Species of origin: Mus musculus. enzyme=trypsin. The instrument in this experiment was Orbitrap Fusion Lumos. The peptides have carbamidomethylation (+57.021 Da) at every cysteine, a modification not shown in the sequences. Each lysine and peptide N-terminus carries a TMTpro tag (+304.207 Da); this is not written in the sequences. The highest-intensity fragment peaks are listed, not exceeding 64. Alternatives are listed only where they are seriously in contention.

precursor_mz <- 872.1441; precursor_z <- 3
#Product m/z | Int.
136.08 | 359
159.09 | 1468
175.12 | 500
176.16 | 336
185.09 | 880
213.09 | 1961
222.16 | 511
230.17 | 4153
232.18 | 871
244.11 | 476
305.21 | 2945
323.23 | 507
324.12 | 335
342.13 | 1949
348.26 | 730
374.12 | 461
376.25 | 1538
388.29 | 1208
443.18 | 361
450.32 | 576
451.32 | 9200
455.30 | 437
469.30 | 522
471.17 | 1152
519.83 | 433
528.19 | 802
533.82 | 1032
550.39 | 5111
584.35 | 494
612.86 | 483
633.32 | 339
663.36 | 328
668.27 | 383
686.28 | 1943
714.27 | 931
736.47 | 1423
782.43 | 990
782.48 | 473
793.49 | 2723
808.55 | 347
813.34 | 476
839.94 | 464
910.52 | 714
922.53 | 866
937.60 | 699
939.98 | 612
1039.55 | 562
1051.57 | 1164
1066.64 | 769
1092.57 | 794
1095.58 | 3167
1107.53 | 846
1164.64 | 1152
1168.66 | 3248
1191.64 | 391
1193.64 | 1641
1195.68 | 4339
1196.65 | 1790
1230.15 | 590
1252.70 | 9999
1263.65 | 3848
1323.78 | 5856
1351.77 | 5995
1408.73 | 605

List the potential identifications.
{"AKEEEGVPDEEGWVK": "very high, 99%"}

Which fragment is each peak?
451.32 -> y_1+; 550.39 -> y_2+; 736.47 -> y_3+; 793.49 -> y_4+; 922.53 -> y_5+; 1051.57 -> y_6+; 1263.65 -> y_8+; 376.25 -> b_1+; 808.55 -> b_2+; 937.60 -> b_3+; 469.30 -> b_3++; 1066.64 -> b_4+; 533.82 -> b_4++; 1195.68 -> b_5+; 1252.70 -> b_6+; 1351.77 -> b_7+; 782.43 -> b_9++; 939.98 -> b_12++; 348.26 -> a_1+; 1323.78 -> a_7+; 185.09 -> int. PD-CO; 213.09 -> int. PD; 244.11 -> int. GW; 324.12 -> int. PDE-H2O; 342.13 -> int. PDE; 374.12 -> int. DEE; 471.17 -> int. PDEE; 528.19 -> int. PDEEG; 714.27 -> int. PDEEGW; 159.09 -> immonium W; 305.21 -> cleaved tag

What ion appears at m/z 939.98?
m/z 939.98 is identified as b_12++, representing the first 12 residues (AKEEEGVPDEEG), charge 2+.

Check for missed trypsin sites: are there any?
Yes: after K2 (1 in all).

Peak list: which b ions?
b1, b2, b3, b4, b5, b6, b7, b9 and b12.